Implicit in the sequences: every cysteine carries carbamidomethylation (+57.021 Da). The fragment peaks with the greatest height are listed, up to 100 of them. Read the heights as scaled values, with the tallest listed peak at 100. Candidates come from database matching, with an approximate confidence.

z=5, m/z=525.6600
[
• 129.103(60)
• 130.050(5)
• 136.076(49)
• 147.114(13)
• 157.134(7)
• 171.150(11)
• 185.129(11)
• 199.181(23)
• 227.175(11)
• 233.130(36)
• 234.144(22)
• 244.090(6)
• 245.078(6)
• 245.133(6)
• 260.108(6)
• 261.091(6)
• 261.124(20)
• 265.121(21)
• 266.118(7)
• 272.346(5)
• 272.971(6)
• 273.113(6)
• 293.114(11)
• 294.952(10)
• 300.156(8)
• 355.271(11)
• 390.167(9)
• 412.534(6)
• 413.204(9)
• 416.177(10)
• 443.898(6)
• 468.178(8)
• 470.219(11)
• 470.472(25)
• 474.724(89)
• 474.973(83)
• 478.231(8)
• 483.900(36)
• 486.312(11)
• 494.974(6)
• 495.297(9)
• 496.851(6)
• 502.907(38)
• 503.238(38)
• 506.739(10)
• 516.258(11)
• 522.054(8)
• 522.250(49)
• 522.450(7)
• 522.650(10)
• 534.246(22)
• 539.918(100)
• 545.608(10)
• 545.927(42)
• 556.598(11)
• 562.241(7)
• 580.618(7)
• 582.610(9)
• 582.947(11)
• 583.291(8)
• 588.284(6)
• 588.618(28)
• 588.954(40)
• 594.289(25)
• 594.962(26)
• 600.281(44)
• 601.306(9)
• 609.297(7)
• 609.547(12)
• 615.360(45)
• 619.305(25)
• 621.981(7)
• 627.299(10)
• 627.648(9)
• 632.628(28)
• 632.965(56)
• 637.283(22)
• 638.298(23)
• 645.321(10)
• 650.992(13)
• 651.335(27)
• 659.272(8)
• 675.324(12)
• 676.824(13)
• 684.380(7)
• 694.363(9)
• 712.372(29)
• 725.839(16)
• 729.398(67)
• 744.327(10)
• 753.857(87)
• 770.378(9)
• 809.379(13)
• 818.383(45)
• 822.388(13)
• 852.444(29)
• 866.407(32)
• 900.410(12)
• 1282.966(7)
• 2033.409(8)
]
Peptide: KLLMENPYEGPDSQKEKDSNSSK
Confidence in the match: 99%
Modified residues: none
Mass error: +7.6 ppm
Species: Homo sapiens
Observed mass: 2623.264 Da
Stretches of unproven order: K1-L3, S13-K17, S19-S21
Fragment matches:
y1-H2O 129.103
imm Y 136.076
y1 147.114
y2 234.144
b3 355.271
internal PYE 390.167
y11+++ 413.204
y13+++ 483.900
b4 486.312
y14+++ 502.907
y9-NH3++ 503.238
precursor-H2O^5 522.054
y5 522.250
y15+++ 545.927
b10++ 588.284
y16+++ 600.281
b5 615.360
y11++ 619.305
y17+++ 632.628
y17+++ iso1 632.965
y6 637.283
internal PYEGPD 659.272
y12++ 676.824
b6-NH3 712.372
b6 729.398
y14++ 753.857
y15-H2O++ 809.379
y15++ 818.383

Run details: The sample material stems from Homo sapiens. Peptides were produced with trypsin as the protease. Ions fragmented via HCD.